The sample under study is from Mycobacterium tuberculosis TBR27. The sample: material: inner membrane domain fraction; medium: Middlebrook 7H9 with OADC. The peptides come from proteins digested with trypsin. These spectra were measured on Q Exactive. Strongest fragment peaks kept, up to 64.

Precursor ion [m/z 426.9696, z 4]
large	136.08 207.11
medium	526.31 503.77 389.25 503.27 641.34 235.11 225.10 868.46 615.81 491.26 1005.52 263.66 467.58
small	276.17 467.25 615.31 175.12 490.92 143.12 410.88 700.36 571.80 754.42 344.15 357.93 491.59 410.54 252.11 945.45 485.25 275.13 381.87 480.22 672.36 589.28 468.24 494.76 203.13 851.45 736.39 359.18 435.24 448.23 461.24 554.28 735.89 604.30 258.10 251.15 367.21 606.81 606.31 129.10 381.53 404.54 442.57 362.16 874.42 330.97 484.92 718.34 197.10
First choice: AYAGLSHHNIDHLTR, probability 99%
Modified residues: none | Calculated mass: 1703.8492 Da | Precursor error: +0.1 ppm
Interpreted peaks: 136.08: Imm-Y; 175.12: y1+; 197.10: internal-SH-CO; 207.11: a2+; 225.10: internal-SH; 235.11: b2+; 251.15: internal-HL; 252.11: internal-HN; 263.66: y4++; 275.13: internal-HH; 276.17: y2+; 344.15: internal-SHH-H2O; 362.16: internal-SHH; 381.53: y9+++; 389.25: y3+; 410.54: y10+++; 448.23: y11+++; 467.25: y12+++; 467.58: y12+++ isotope; 480.22: internal-HNID; 490.92: y13+++; 491.26: y13+++ isotope; 491.59: y13+++ 2nd isotope; 494.76: y8-NH3++; 503.27: y8++; 503.77: y8++ isotope; 526.31: y4+; 571.80: y9++; 606.31: y10-H2O++; 606.81: y10-H2O++ isotope; 615.31: y10++; 615.81: y10++ isotope; 641.34: y5+; 754.42: y6+; 868.46: y7+; 1005.52: y8+